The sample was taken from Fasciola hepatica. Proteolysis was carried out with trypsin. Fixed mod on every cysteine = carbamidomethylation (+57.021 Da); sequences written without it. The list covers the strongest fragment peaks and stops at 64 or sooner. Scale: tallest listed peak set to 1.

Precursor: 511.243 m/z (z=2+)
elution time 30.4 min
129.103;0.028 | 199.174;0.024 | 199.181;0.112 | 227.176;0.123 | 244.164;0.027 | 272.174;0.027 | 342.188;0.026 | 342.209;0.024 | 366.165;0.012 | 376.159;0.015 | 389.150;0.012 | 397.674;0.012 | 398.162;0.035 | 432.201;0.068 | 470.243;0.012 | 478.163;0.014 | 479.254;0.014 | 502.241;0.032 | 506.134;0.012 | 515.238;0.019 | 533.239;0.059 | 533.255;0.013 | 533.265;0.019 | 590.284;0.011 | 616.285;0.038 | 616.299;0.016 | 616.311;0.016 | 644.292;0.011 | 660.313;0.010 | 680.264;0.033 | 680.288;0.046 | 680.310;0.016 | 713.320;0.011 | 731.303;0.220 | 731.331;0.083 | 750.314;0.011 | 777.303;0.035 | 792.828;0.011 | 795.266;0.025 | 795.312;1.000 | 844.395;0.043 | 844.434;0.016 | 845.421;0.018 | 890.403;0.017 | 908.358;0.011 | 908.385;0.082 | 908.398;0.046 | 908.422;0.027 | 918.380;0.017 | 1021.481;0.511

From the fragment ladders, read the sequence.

Precursor: m/z 511.243; charge: 2+; neutral mass: 1020.471 Da.

y series, read from the C-terminus, beginning at water plus a proton (19.018):
y2 272.174: +253.156 = perhaps P + R (order unknown)
y3 432.201: +160.027 = C(+57.02)
y4 533.255: +101.054 = T
y5 680.288: +147.033 = M(+15.99)
y6 795.312: +115.024 = D
y7 908.398: +113.086 = L/I
Final y -> MH+: 113.08 = L/I

b series, N-terminal residue first, counted from a proton (1.007):
b2 227.176: +226.169 = a mass that would fit L/I + L/I
b3 342.209: +115.033 = D
b5 590.284: +248.075 = perhaps M(+15.99) + T (order unknown)
b6 750.314: +160.030 = C(+57.02)
Step from the last b ion to MH+ less water: 253.15 = perhaps P + R (order unknown)

The steps fix LLDM[+15.9949]TC[gap 253.156], where a mass stands for residues that they leave open. L is written for L/I.

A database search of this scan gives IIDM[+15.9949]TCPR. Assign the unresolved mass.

The gap of 253.156 is PR, calculated 253.154.
Peptide mass: 1020.473 Da (calculated).

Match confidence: 0.99
Matched peaks: 272.174 (y2); 432.201 (y3); 533.255 (y4); 680.288 (y5); 795.312 (y6); 398.162 (y6^2+); 908.398 (y7); 227.176 (b2); 342.209 (b3); 590.284 (b5); 750.314 (b6); 515.238 (y4-18); 616.285 (y5-64); 777.303 (y6-18); 366.165 (y6-64^2+); 389.150 (y6-18^2+); 890.403 (y7-18); 199.181 (a2); 502.241 (parent-18^2+); 1021.481 (parent)